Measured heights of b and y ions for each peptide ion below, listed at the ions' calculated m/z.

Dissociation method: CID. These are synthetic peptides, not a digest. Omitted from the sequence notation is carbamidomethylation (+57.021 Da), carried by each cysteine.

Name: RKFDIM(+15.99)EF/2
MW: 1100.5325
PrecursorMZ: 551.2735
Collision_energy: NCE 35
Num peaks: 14
166.086 70 y1
285.203 60 b2
295.129 80 y2
404.213 130 b6(2+)
432.272 100 b3
442.164 180 y3
468.734 999 b7(2+)
473.223 120 y7(2+)
547.299 130 b4
660.383 360 b5
670.275 10 y5
807.418 569 b6
817.344 20 y6
936.461 70 b7

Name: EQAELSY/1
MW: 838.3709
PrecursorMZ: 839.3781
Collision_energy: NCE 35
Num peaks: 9
258.108 10 b2
269.113 40 y2
329.146 60 b3
382.197 50 y3
458.188 170 b4
511.240 80 y4
571.272 739 b5
582.277 130 y5
658.304 999 b6

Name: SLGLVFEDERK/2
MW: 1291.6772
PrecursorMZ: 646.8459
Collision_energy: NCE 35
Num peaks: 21
201.123 50 b2
258.145 190 b3
303.214 90 y2
371.229 130 b4
412.201 40 y6(2+)
432.257 230 y3
461.735 100 y7(2+)
470.297 90 b5
518.277 60 y8(2+)
547.283 739 y4
603.330 50 y10(2+)
617.366 20 b6
676.326 190 y5
746.408 20 b7
823.394 999 y6
861.435 60 b8
922.463 549 y7
990.478 30 b9
1035.547 20 y8
1092.568 150 y9
1146.579 40 b10

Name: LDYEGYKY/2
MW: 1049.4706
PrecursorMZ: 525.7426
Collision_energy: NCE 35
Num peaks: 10
182.081 749 y1
229.118 999 b2
265.634 90 y4(2+)
310.176 709 y2
392.182 390 b3
411.687 549 y6(2+)
435.206 290 b7(2+)
469.201 60 y7(2+)
473.239 230 y3
530.261 569 y4

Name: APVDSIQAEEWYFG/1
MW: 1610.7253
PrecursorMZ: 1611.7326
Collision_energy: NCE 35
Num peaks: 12
572.250 20 y4
583.309 20 b6
711.367 160 b7
782.404 80 b8
911.447 170 b9
1029.431 110 y8
1040.490 450 b10
1226.569 749 b11
1229.547 60 y10
1344.574 30 y11
1389.632 999 b12
1536.701 929 b13

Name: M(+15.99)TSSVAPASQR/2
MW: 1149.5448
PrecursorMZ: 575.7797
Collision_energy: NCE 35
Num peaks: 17
249.090 195 b2
303.178 24 y2
336.122 37 b3
390.210 37 y3
423.154 49 b4
461.247 24 y4
522.223 158 b5
558.299 999 y5
593.260 146 b6
629.337 767 y6
728.405 146 y7
761.350 24 b8
815.437 219 y8
848.382 12 b9
902.469 219 y9
976.440 12 b10
1003.517 12 y10

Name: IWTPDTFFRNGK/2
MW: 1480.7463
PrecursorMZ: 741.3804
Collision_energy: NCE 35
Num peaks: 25
300.171 190 b2
318.177 10 y3
401.218 180 b3
435.235 40 y7(2+)
474.278 80 y4
492.749 60 y8(2+)
498.271 20 b4
541.275 360 y9(2+)
582.795 340 b9(2+)
591.799 989 y10(2+)
613.298 70 b5
621.347 100 y5
668.328 100 b11(2+)
684.838 220 y11(2+)
714.346 100 b6
768.415 80 y6
861.414 10 b7
869.463 300 y7
984.490 60 y8
1008.483 20 b8
1081.542 999 y9
1164.584 60 b9
1182.590 360 y10
1278.627 20 b10
1335.648 70 b11

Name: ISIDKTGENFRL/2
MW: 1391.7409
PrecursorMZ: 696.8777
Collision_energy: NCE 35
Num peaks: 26
201.123 20 b2
288.203 30 y2
358.203 10 b7(2+)
368.193 10 y6(2+)
418.717 40 y7(2+)
429.234 160 b4
435.271 60 y3
482.764 290 y8(2+)
540.278 190 y9(2+)
549.314 260 y4
553.280 20 b10(2+)
557.329 140 b5
596.820 300 y10(2+)
631.330 480 b11(2+)
640.336 729 y11(2+)
658.377 250 b6
678.357 400 y5
715.398 30 b7
735.378 709 y6
836.426 999 y7
844.441 100 b8
958.484 30 b9
964.521 320 y8
1079.548 250 y9
1105.552 30 b10
1192.632 40 y10

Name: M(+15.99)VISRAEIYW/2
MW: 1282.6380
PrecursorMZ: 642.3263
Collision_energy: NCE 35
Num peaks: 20
205.097 130 y1
247.111 30 b2
360.195 50 b3
368.160 539 y2
458.750 80 b8(2+)
481.245 90 y3
519.274 70 y8(2+)
540.281 380 b9(2+)
568.809 90 y9(2+)
603.328 50 b5
610.287 140 y4
674.365 40 b6
681.324 20 y5
803.408 220 b7
837.425 20 y6
916.492 999 b8
924.457 100 y7
1037.542 100 y8
1079.555 519 b9
1136.610 10 y9

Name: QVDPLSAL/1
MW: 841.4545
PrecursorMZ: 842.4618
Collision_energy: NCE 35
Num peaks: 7
343.161 20 b3
500.308 480 y5
553.298 130 b5
615.335 240 y6
640.330 220 b6
711.367 999 b7
714.403 160 y7

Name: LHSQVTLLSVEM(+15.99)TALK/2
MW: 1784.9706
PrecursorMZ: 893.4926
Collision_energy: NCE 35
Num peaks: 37
251.150 20 b2
338.182 39 b3
432.282 20 y4
447.734 39 y8(2+)
466.241 98 b4
490.282 39 b9(2+)
504.276 39 y9(2+)
539.816 59 b10(2+)
565.309 235 b5
579.317 59 y5
604.338 39 b11(2+)
611.342 20 y11(2+)
660.876 39 y12(2+)
666.357 137 b6
677.855 39 b12(2+)
708.360 196 y6
724.905 215 y13(2+)
728.379 98 b13(2+)
763.898 137 b14(2+)
768.421 78 y14(2+)
779.441 999 b7
807.428 215 y7
820.440 313 b15(2+)
836.951 744 y15(2+)
979.557 98 b9
1007.544 372 y9
1078.625 98 b10
1120.628 176 y10
1207.668 59 b11
1221.676 411 y11
1320.744 98 y12
1354.703 78 b12
1448.803 176 y13
1455.751 20 b13
1526.788 20 b14
1535.835 509 y14
1639.872 39 b15

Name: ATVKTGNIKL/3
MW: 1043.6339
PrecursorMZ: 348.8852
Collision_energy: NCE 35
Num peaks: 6
173.092 110 b2
387.248 60 y7(2+)
436.782 999 y8(2+)
457.277 30 b9(2+)
487.324 140 y4
645.393 20 y6

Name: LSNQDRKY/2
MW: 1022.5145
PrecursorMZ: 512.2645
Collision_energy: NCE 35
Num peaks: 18
182.081 75 y1
201.123 60 b2
310.176 75 y2
315.166 30 b3
355.185 30 y5(2+)
357.680 60 b6(2+)
412.206 910 y6(2+)
421.728 581 b7(2+)
443.225 60 b4
455.723 969 y7(2+)
466.277 999 y3
558.252 343 b5
581.304 239 y4
709.363 164 y5
714.353 134 b6
823.406 179 y6
842.448 75 b7
910.438 60 y7